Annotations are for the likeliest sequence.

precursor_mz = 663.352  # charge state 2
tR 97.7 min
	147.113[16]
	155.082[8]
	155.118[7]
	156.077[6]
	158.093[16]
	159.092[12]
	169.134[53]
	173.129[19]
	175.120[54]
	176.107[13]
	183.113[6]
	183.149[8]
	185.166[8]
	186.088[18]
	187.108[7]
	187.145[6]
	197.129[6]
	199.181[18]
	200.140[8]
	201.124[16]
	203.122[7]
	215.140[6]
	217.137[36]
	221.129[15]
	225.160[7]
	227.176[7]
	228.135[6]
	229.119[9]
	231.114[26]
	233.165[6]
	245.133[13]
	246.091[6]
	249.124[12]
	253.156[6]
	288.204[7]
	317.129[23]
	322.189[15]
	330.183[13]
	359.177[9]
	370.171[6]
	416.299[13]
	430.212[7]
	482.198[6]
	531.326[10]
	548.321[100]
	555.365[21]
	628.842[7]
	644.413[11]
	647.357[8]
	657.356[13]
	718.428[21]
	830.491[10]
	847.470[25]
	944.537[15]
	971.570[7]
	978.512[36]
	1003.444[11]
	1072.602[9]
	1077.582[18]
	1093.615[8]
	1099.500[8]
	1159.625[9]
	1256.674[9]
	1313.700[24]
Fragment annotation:
175.12,y1
555.37,y5
718.43,y6
847.47,y7
978.51,y8
1077.58,y9
249.12,b2
158.09,y1-NH3
231.11,b2-H2O
330.18,b3-H2O
221.13,a2
Sequence: FTVMEYPLAVR, 99%
Molecular formula: C62H96N14O16S; Monoisotopic mass: 1324.6849 Da; Bonds covered: 6 of 10; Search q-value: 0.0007; Precursor neutral mass: 1324.689 Da; Order not fixed by the main ion series: F1-T2, P7-V10

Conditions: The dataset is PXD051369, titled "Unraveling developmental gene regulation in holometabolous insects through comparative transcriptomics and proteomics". Taxon: Bombyx mori. Recorded for this sample: material: whole animal; time: pupa, day 3 post-pupation; stage: pupa. Peptides were produced with trypsin as the protease. Which instrument and fragmentation? Orbitrap Exploris 480 and HCD.